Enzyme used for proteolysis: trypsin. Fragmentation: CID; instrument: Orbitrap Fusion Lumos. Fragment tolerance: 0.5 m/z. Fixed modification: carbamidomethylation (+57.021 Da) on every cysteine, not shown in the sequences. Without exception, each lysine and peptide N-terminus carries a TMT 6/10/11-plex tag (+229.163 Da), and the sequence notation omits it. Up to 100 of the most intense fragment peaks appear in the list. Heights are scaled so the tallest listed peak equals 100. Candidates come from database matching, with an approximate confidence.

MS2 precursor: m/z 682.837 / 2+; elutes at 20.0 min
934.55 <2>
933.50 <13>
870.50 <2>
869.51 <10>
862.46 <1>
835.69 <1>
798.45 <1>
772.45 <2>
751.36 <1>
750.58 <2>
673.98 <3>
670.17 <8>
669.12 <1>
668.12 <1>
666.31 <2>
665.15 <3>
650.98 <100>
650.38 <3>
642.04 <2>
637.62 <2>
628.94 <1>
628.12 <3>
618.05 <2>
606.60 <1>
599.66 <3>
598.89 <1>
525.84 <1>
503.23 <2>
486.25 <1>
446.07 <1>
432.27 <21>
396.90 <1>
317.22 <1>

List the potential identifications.
SDPVSM[Oxidation]PGSSR - very strong, 99%

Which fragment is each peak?
y6 at 650.38, y9 +PVS at 933.50, b2 +SD at 432.27, p-H2O^2 at 673.98, y9 13C at 934.55

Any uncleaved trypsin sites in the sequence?
No missed cleavages.

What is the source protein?
BCAS3 microtubule associated cell migration factor (Bcas3, Q8CCN5), residues 797 to 807.